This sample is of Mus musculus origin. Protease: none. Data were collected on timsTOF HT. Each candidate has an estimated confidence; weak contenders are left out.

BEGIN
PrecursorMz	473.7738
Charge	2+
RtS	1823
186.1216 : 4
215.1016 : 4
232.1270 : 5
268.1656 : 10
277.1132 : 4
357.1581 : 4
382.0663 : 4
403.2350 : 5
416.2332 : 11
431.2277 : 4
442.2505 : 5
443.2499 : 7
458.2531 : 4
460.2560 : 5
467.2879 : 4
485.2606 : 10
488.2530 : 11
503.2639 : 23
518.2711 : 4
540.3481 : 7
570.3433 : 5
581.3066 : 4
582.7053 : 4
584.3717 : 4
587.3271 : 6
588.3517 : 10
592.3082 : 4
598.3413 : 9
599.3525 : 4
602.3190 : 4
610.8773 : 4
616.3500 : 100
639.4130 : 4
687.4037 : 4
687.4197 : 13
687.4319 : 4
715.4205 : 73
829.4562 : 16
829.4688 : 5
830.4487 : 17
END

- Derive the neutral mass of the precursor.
  The expression (m/z − 1.00728) × 2 evaluates to 945.533 Da.

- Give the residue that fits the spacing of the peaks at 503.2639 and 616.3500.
  The gap comes to 113.0861. The residue that fits is leucine or isoleucine (L/I), residue mass 113.0841.

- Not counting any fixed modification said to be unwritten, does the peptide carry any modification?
  None to report.

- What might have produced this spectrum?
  {"KGVMSLVNV": "99%"}

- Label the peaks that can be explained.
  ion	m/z
b2	186.1216
y2-NH3	215.1016
y2	232.1270
b3-NH3	268.1656
b4	416.2332
b5-H2O	485.2606
b5	503.2639
a6	588.3517
b6-H2O	598.3413
b6	616.3500
a7	687.4197
b7	715.4205
b8	829.4562